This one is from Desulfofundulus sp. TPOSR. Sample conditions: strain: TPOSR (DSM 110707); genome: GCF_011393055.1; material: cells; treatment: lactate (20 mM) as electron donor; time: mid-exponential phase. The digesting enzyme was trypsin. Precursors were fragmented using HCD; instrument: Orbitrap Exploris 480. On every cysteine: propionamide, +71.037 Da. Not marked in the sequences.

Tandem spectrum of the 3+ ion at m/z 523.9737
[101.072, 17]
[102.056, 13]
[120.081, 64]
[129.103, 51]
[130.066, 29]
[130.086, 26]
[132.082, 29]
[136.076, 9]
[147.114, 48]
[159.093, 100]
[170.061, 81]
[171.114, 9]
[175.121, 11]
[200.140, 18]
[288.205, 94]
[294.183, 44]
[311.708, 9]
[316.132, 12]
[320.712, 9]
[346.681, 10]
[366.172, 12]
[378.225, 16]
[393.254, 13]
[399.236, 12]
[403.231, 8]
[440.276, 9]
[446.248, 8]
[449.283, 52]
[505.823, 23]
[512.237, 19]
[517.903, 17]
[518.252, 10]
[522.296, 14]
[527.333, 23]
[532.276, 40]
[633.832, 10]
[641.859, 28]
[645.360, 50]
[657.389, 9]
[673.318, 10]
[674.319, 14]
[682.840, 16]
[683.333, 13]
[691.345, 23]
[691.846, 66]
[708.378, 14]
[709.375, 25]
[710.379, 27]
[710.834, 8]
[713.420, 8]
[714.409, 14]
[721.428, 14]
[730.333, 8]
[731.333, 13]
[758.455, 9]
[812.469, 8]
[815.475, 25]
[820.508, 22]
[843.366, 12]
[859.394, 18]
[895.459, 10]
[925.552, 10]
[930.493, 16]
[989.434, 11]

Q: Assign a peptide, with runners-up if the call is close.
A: RLEKLDGLIEDIR, 99%

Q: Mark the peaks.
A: 288.21 y2, 645.36 y5, 532.28 y4, 641.86 b11²⁺, 815.48 y7, 527.33 b4, 378.23 b6²⁺, 930.49 y8, 522.30 y9²⁺, 102.06 immonium E, 399.24 b3, 175.12 y1, 925.55 b8, 311.71 b5-H2O²⁺, 758.46 y6, 320.71 b5²⁺, 403.23 y3, 812.47 b7

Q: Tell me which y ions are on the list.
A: y1, y2, y3, y4, y5, y6, y7, y8 and y9.

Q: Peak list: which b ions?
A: b3, b4, b5, b6, b7, b8 and b11.

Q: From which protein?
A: DUF3883 domain-containing protein (GFC01_12355, A0A6N7ISX4, Desulfofundulus thermobenzoicus), residues 443 to 455.